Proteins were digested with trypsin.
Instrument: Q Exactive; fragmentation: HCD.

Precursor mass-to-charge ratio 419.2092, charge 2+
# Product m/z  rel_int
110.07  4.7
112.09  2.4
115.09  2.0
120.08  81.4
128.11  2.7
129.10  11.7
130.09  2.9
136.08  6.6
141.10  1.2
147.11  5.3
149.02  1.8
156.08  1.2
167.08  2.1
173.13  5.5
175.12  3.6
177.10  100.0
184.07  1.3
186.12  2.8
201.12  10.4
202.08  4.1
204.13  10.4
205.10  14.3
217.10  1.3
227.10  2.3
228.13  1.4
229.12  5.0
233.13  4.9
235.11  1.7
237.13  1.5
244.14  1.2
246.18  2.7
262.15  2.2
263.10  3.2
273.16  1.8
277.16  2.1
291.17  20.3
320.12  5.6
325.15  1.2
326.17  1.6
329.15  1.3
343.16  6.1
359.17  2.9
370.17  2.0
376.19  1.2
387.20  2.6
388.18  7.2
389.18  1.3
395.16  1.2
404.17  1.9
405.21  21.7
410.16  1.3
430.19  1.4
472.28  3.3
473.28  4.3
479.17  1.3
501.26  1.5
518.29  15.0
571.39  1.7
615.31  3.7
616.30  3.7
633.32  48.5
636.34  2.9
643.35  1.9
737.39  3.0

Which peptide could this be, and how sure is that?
{"GFDINSGK": "99%"}

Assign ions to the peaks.
177.10 → a2+
120.08 → imm(F)
633.32 → y6+
405.21 → y4+
291.17 → y3+
518.29 → y5+
205.10 → b2+
129.10 → y1-H2O+
201.12 → int(DI-CO)
204.13 → y2+
388.18 → y4-NH3+
343.16 → int(DIN)
320.12 → b3+
147.11 → y1+
229.12 → int(DI)
202.08 → int(NS)
615.31 → y6-H2O+
616.30 → y6-NH3+
263.10 → int(FD)
130.09 → y1-NH3+
186.12 → y2-H2O+
387.20 → y4-H2O+
273.16 → y3-H2O+
235.11 → int(FD-CO)
501.26 → y5-NH3+
430.19 → int(DINS)
228.13 → int(IN)
184.07 → int(NS-H2O)

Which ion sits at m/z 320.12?
The ion b3+ gives the peak at m/z 320.12; it corresponds to the first 3 residues (GFD), charge 1+.

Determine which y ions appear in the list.
y1, y2, y3, y4, y5 and y6.